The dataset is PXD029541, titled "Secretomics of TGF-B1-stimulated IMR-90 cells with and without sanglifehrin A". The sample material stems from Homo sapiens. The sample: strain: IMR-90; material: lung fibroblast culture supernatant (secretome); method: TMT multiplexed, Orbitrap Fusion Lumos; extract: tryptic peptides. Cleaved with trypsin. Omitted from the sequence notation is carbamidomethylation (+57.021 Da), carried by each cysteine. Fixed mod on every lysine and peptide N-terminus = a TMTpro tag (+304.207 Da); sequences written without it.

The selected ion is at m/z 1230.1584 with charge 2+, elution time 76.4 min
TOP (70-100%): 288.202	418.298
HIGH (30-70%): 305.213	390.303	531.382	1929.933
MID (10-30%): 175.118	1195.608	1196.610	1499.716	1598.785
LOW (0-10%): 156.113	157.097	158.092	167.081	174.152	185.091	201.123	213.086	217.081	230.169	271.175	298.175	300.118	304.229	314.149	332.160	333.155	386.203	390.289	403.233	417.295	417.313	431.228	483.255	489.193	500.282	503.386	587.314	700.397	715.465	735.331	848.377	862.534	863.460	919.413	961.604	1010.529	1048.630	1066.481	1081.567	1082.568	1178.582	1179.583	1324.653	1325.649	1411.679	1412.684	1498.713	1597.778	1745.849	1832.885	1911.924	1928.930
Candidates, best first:
1. LLPSFVSSENAFYLSPDIR (confidence 99%)
Formula: C108[13C]7H176N24[15N]2O33; Bonds covered: 17 of 18; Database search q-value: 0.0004; From protein: Collagen alpha-3(VI) chain (COL6A3, P12111); Residues: 2815-2833; Order not fixed by the main ion series: P3-S4
Labelled peaks: internal PS-CO = 157.10, y1-NH3 = 158.09, internal PS-H2O = 167.08, y1 = 175.12, internal PS = 185.09, internal LS = 201.12, internal PD = 213.09, internal SE = 217.08, y2-NH3 = 271.18, y2 = 288.20, internal LPS = 298.18, internal SPD = 300.12, whole tag = 305.21, internal PSF-H2O = 314.15, internal PSF = 332.16, internal NAF = 333.16, y3-NH3 = 386.20, a1 = 390.30, y3 = 403.23, b1 = 418.30, internal PSFV = 431.23, y4-NH3 = 483.26, y4 = 500.28, a2 = 503.39, b2 = 531.38, y5 = 587.31, y6 = 700.40, b4 = 715.47, b5 = 862.53, y7 = 863.46, b6 = 961.60, y8 = 1010.53, b7 = 1048.63, y9 = 1081.57, y10-NH3 = 1178.58, y10 = 1195.61, y10 isotope = 1196.61, y11 = 1324.65, y11 isotope = 1325.65, y12 = 1411.68, y13 = 1498.71, y14 = 1597.78, y17-NH3 = 1911.92, y17 = 1928.93